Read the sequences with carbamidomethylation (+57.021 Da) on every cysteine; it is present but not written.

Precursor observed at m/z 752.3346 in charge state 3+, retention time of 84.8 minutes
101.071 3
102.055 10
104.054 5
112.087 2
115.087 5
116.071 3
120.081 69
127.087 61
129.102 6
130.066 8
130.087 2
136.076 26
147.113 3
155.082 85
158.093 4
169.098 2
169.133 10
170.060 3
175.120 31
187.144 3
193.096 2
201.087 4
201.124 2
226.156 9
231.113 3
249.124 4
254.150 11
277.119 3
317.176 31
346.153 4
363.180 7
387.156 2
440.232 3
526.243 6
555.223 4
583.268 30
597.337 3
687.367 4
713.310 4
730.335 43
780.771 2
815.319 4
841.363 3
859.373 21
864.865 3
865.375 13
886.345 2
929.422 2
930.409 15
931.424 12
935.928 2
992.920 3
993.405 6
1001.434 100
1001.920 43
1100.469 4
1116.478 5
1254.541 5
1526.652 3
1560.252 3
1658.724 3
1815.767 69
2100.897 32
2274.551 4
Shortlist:
  GPVWSNSLFEDAAEFGYGMR with a sodium ion in place of a proton (+21.982 Da) (unlocalised) - probable
Source protein: Pyruvate:ferredoxin (Flavodoxin) oxidoreductase (HMPREF9195_00206, A0AA87NRN2); Residues: 875-894
Fragment annotation: y9 1001.434, b2 155.082, imm(F) 120.081, y16 1815.767, a2 127.087, y6 730.335, y18 2100.897, y1 175.120, y5 583.268, imm(Y) 136.076, y7 859.373, y8 930.409, b3 254.150, imm(E) 102.055, a3 226.156, y3 363.180, y4 526.243, imm(M) 104.054, b11 1254.541, y10 1116.478, internal-EF-CO 249.124, y6-NH3 713.310, y1-NH3 158.093, y3-NH3 346.153, internal-AE 201.087, y17-NH3²⁺ 992.920, y7-H2O 841.363, y15²⁺ 864.865, internal-EF 277.119, b4 440.232, internal-SL 201.124, imm(R-NH3) 112.087

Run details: The sample: material: cell pellet. Proteolytic enzyme: trypsin. Instrument = Q Exactive.